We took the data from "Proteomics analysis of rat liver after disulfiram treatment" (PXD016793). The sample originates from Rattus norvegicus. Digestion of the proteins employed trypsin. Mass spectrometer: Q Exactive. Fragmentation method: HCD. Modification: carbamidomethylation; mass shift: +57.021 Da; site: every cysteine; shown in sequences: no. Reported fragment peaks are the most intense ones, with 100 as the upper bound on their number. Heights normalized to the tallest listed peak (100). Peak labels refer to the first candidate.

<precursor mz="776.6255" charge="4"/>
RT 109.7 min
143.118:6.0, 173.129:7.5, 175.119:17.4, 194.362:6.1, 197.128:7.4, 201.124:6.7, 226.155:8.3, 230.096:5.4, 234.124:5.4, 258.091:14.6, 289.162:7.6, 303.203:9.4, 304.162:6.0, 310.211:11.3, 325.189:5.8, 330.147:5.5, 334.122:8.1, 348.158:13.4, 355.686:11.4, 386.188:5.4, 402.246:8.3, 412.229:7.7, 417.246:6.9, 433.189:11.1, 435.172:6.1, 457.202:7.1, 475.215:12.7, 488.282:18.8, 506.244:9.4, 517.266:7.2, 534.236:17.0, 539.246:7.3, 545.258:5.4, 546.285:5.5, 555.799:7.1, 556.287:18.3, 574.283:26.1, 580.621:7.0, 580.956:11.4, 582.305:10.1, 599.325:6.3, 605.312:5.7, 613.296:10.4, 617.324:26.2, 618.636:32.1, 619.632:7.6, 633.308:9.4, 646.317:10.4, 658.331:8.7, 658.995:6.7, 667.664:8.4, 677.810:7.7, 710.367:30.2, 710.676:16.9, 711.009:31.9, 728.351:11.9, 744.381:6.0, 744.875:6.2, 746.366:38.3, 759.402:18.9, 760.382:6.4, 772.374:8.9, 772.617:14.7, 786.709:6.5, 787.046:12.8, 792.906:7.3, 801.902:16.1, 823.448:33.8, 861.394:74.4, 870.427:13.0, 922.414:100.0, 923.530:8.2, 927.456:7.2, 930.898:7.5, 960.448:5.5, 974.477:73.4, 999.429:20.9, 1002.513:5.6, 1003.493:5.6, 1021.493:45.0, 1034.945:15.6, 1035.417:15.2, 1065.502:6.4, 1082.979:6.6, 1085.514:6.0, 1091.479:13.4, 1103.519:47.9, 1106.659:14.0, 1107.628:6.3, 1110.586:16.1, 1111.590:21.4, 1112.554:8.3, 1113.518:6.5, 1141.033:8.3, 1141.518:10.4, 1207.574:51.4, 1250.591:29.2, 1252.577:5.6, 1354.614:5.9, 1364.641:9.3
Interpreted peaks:
| m/z | ion |
|---|---|
| 861.394 | y7 |
| 974.477 | y8 |
| 1103.519 | y9 |
| 746.366 | y6 |
| 823.448 | b7 |
| 618.636 | b16(3+) |
| 711.009 | b18(3+) 13C |
| 710.367 | b6 |
| 1250.591 | y10 |
| 617.324 | y5 |
| 999.429 | y16(2+) |
| 488.282 | y4 |
| 175.119 | y1 |
| 710.676 | b18(3+) |
| 801.902 | b14(2+) |
| 1034.945 | y17(2+) |
| 258.091 | int PC |
| 1091.479 | y18(2+) |
| 870.427 | b15(2+) |
| 787.046 | b20(3+) 13C |
| 728.351 | y6-18 |
| 580.956 | b15(3+) 13C |
| 355.686 | b6(2+) |
| 582.305 | b5 |
| 1364.641 | y11 |
| 772.374 | p-17(4+) |
| 667.664 | b17(3+) |
| 226.155 | b2 |
| 1141.033 | y19(2+) |
| 412.229 | b7(2+) |
| 930.898 | y15(2+) |
| 197.128 | int PV |
| 792.906 | b14-18(2+) |
| 927.456 | b16(2+) |
| 580.621 | b15(3+) |
| 417.246 | y3 |
| 1082.979 | y18-17(2+) |
| 786.709 | b20(3+) |
| 1065.502 | b18(2+) |
| 744.381 | b13(2+) |
| 1085.514 | y9-18 |
| 304.162 | y2 |
| 325.189 | int PVQ |
| 1252.577 | y21-18(2+) |
| 230.096 | int PC-28 |
| 386.188 | b3 |
Sequence: KPCPVQIVLAHEDDHNFELDEEALER
How sure: 98%
Monoisotopic mass: 3102.4717 Da | Backbone bonds with an ion: 22 of 25 | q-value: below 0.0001 | Order taken from the database: K1-P2, P4-V5, E12-D13